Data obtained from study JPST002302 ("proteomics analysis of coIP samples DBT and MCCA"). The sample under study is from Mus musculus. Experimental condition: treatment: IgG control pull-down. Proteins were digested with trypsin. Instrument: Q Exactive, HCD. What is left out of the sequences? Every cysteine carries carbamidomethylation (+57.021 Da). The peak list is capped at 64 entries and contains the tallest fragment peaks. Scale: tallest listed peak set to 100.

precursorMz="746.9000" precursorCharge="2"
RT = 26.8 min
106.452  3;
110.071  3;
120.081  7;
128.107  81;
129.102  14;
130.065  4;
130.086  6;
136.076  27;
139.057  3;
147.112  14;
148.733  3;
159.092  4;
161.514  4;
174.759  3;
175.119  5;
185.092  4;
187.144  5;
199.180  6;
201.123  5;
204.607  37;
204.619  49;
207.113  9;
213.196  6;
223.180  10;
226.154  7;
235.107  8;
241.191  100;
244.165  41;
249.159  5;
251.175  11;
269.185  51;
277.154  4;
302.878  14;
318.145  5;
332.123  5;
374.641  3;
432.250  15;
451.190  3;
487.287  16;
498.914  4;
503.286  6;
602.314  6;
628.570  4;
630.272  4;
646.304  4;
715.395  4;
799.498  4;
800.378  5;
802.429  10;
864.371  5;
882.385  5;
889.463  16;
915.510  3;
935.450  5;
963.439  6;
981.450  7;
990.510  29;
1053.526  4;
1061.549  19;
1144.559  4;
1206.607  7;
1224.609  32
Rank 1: [+42.0106]-LIYATSSLDSGVPK [80%]
Matched peaks:
128.107 a1+
129.102 y1-H2O+
130.086 y1-NH3+
136.076 imm. Y
147.112 y1+
201.123 int SL
207.113 int YA-CO
226.154 y2-H2O+
235.107 int YA
241.191 a2+
244.165 y2+
249.159 int IY-CO
251.175 b2-H2O+
269.185 b2+
277.154 int IY
432.250 b3+
487.287 y5+
503.286 b4+
602.314 y6+
715.395 y7+
802.429 y8+
889.463 y9+
990.510 y10+
1061.549 y11+
1206.607 y12-H2O+
1224.609 y12+